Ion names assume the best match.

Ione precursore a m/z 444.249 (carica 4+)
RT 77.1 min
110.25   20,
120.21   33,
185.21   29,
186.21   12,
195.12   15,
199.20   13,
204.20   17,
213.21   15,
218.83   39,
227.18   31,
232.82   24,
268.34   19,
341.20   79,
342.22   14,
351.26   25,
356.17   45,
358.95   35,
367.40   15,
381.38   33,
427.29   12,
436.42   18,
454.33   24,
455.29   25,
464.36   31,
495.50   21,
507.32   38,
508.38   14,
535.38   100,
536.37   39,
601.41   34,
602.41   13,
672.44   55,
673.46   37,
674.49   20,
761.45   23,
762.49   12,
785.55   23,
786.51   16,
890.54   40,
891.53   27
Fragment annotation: y2 = 204.20, y3 = 341.20, y4 = 454.33, y5 = 601.41, y6 = 672.44, y7 = 785.55, y9++ = 507.32, b3 = 351.26, b4 = 464.36, b4++ = 232.82, b5 = 535.38, b5++ = 268.34, b7 = 761.45, b7++ = 381.38, b8 = 890.54, b9++ = 495.50, y4-H2O or a4 = 436.42, imm. H = 110.25, imm. F = 120.21, b5 13C = 536.37, y5 13C = 602.41, b7 13C = 762.49, b8 13C = 891.53
Peptide call: RHGLAPEEVLAFIHGK
Est. probability: 0.99
PTMs: none; Chemical formula: C81H128N24O21; Explained intensity: 66%; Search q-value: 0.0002; Order not shown by the fragments: R1-G3, P6-E7, G15-K16

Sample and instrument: The peptides result from digestion with trypsin. Note that the data were acquired on Orbitrap Fusion with HCD fragmentation. MS2 resolution: low (0.5 m/z tolerance).